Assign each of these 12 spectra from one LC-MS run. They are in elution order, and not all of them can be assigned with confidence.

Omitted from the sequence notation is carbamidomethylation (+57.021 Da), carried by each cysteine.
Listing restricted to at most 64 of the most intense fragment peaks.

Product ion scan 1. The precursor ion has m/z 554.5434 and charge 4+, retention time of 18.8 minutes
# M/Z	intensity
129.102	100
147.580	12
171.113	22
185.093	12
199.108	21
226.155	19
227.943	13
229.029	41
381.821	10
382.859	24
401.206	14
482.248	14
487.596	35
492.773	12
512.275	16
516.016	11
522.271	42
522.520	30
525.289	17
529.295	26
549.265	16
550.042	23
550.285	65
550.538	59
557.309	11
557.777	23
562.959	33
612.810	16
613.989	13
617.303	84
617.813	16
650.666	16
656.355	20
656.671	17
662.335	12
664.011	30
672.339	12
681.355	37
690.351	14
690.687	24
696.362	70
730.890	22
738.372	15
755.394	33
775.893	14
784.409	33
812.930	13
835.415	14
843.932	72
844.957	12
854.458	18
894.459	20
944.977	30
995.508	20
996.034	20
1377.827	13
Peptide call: no confident match

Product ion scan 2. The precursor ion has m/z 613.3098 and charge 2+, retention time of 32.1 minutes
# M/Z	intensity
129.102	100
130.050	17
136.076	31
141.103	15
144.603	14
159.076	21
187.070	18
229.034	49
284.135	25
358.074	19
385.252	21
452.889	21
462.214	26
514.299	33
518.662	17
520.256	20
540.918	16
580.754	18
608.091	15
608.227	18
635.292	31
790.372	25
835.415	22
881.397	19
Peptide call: unidentified

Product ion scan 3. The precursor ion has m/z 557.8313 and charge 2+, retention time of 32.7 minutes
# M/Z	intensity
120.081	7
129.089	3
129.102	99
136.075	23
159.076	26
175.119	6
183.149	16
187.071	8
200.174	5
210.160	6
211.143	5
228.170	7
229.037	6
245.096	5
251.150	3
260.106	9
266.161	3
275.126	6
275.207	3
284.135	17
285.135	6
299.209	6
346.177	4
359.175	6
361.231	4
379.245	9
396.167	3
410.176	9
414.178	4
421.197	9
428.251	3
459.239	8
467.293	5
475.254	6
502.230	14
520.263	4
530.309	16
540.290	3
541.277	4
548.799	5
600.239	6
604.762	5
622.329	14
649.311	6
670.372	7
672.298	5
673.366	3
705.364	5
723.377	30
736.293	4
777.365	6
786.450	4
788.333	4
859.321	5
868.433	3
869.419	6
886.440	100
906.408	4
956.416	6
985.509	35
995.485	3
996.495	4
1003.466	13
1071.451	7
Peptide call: KVTLLEANRA
Conf.: 65%
Explained peaks:
* 673.366 = y6
* 786.450 = y7
* 228.170 = b2
* 210.160 = b2-18
* 211.143 = b2-17
* 200.174 = a2
Probably mixed in: KVYTFNSVR, charge 2, m/z 557.31; its peaks: y1 175.119, y5 622.329, y6 723.377, y7 886.440, y8 985.509

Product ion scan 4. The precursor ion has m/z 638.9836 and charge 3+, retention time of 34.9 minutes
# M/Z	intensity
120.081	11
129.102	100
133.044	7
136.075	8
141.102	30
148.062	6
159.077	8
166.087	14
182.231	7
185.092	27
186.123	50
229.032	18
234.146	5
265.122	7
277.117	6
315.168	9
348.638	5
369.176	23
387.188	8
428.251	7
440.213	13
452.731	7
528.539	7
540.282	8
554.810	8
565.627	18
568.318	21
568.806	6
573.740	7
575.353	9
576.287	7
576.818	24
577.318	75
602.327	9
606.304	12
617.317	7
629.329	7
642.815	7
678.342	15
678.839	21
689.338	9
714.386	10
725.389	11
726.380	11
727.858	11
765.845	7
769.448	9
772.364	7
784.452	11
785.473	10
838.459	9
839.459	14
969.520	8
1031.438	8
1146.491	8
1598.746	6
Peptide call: KGEKGESGALGPSGLPGSTGE
Conf.: 65%
Explained peaks:
* 148.062 = y1
* 186.123 = b2
* 315.168 = b3
* 629.329 = b6
* 387.188 = b8(2+)

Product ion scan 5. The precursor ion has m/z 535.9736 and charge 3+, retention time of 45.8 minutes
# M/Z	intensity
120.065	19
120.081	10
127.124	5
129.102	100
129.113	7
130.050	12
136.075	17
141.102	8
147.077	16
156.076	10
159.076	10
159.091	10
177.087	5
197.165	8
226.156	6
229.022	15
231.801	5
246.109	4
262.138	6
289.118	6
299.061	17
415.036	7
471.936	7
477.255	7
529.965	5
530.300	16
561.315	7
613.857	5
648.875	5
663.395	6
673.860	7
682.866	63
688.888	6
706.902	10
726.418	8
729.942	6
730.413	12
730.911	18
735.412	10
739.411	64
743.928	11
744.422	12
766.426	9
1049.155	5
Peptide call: KKPPLSNGHVSNKVT
Conf.: 65%
Explained peaks:
* 120.065 = y1
* 739.411 = y14(2+)
* 129.102 = b2(2+)
* 226.156 = b4(2+)
* 743.928 = b14(2+)
* 766.426 = y7-18
* 735.412 = b14-17(2+)
* 529.965 = prec-18(3+)
* 530.300 = prec-17(3+)

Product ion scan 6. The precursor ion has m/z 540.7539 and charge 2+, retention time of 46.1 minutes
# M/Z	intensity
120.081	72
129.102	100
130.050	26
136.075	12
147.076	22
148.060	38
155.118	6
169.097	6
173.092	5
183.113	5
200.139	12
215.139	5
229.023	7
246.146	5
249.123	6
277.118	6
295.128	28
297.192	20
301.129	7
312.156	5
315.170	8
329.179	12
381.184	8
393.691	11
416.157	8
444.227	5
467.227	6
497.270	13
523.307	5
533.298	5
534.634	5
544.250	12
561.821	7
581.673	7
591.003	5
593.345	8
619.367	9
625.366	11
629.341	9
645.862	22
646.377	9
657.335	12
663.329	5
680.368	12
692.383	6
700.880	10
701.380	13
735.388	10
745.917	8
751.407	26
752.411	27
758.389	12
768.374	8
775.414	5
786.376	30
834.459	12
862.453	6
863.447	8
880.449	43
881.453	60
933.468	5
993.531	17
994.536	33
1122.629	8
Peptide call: KDHYLEFE
Conf.: 90%
Explained peaks:
* 148.060 = y1
* 295.128 = y2
* 381.184 = b3
* 544.250 = b4
* 657.335 = b5
* 786.376 = b6
* 393.691 = b6(2+)
* 467.227 = b7(2+)
* 130.050 = y1-18
* 277.118 = y2-18
* 768.374 = b6-18
* 629.341 = a5
* 416.157 = DHY internal
* 120.081 = F immonium
* 136.075 = Y immonium
Probably mixed in: KAEPAKIEAFRASLS, charge 3, m/z 539.97; its peaks: b2 200.139, b3 329.179, b5 497.270, b6 625.366, y6 680.368, y7 751.407, y8 880.449, y9 993.531

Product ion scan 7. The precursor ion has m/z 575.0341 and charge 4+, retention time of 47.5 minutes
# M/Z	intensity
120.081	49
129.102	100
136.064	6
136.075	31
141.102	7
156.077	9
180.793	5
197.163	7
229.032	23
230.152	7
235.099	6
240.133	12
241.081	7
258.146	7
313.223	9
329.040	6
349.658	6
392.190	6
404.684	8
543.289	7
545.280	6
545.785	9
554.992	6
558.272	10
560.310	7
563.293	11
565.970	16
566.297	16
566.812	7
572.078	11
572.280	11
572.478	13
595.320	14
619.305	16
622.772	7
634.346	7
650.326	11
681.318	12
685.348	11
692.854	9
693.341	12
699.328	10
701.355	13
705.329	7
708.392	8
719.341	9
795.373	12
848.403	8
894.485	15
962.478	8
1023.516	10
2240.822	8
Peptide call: KALEENNNFSRQAEEKLNY
Conf.: 90%
Explained peaks:
* 795.373 = y6
* 619.305 = y10(2+)
* 692.854 = y11(2+)
* 313.223 = b3
* 685.348 = b6
* 848.403 = y7-18
* 120.081 = F immonium
* 136.075 = Y immonium

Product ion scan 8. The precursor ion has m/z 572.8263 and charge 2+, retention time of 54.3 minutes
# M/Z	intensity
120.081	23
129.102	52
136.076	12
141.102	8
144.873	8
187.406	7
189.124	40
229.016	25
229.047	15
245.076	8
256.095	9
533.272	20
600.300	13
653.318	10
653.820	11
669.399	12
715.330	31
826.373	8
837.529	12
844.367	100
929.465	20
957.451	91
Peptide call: unassigned

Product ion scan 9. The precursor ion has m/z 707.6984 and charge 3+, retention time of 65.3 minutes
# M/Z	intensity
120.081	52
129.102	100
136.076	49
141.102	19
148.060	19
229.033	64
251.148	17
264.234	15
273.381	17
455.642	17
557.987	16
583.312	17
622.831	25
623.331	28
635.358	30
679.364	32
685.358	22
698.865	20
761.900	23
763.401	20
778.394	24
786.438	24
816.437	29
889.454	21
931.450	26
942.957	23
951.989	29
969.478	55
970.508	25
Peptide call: KQNQQENVKFILTESDTV
Conf.: 90%
Explained peaks:
* 969.478 = b8
* 622.831 = b10(2+)
* 679.364 = b11(2+)
* 786.438 = b13(2+)
* 951.989 = b16(2+)
* 120.081 = b2-18(2+)
* 623.331 = b10(2+)+i

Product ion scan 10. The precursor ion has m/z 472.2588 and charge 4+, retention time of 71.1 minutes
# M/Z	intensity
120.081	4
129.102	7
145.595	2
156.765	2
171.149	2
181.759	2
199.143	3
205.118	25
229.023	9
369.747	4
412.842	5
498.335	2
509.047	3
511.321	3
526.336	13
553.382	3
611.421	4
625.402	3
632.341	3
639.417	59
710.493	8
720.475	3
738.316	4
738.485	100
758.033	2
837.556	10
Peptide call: KAALLQLLAQHQPQDDP
Conf.: 60%
Explained peaks:
* 625.402 = b6
* 738.485 = b7
* 369.747 = b7(2+)
* 720.475 = b7-18
* 710.493 = a7

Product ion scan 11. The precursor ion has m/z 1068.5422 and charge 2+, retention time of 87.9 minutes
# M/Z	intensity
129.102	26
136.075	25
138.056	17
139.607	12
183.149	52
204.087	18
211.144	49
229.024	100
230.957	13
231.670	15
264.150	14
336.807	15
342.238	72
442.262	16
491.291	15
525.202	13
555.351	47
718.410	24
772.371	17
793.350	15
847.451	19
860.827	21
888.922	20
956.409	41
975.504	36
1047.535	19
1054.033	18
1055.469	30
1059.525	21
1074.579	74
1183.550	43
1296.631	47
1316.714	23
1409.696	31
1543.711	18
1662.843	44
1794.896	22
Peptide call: none found

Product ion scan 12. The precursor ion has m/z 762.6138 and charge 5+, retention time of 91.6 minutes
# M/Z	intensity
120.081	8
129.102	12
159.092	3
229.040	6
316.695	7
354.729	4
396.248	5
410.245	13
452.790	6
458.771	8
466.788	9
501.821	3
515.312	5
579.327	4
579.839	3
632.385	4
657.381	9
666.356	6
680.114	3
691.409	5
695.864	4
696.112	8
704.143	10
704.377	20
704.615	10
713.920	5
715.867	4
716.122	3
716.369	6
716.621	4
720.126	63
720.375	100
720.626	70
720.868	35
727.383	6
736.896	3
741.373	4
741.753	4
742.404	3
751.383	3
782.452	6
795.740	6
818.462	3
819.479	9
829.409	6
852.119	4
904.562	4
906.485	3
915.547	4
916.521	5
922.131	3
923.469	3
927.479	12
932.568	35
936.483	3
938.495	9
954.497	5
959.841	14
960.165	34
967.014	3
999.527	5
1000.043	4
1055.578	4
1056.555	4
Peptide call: no confident match

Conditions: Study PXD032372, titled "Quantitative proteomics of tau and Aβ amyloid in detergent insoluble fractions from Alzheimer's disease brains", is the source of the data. The specimen is from Homo sapiens. 1% sarkosyl extraction of frontal cortex, 100,000g pellet, trypsin or Lys-N digestion, stable isotope labelled standards, label-free LC-MS/MS on Orbitrap. Recorded for this sample: material: frontal cortex; clinical group: Alzheimer's disease. The digestion used Lys-N. Which instrument and fragmentation? Orbitrap Eclipse and HCD.